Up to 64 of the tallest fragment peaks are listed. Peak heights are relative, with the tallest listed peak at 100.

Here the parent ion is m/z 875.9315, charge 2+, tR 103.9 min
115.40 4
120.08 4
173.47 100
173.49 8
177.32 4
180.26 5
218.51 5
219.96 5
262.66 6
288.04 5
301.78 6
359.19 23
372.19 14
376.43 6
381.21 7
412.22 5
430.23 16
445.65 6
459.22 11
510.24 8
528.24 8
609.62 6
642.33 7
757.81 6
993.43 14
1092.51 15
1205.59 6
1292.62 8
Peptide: (-17.03)-QFISSLVDSFDVAPDK (90%)
Modifications: cyclisation to pyroglutamate on the N-terminus
Elemental formula: C80H119N17O27
Bond coverage: 7 of 15
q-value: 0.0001
Neutral mass: 1749.848 Da
Stretches of unproven order: Q1-I3, D8-V12, P14-K16
Fragment ions: 120.08 -> immonium F; 359.19 -> y3; 372.19 -> b3; 412.22 -> y4-H2O; 430.23 -> y4; 459.22 -> b4; 528.24 -> b5-H2O; 993.43 -> y9; 1092.51 -> y10; 1205.59 -> y11; 1292.62 -> y12

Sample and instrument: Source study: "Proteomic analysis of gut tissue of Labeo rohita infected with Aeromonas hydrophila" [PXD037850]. The sample was prepared from Labeo rohita. Sample details: material: intestine tissue; treatment: vehicle (PBS injection); time: 48 hours post infection. Protease: trypsin. For these measurements the instrument was Orbitrap Fusion and fragmentation was done by HCD.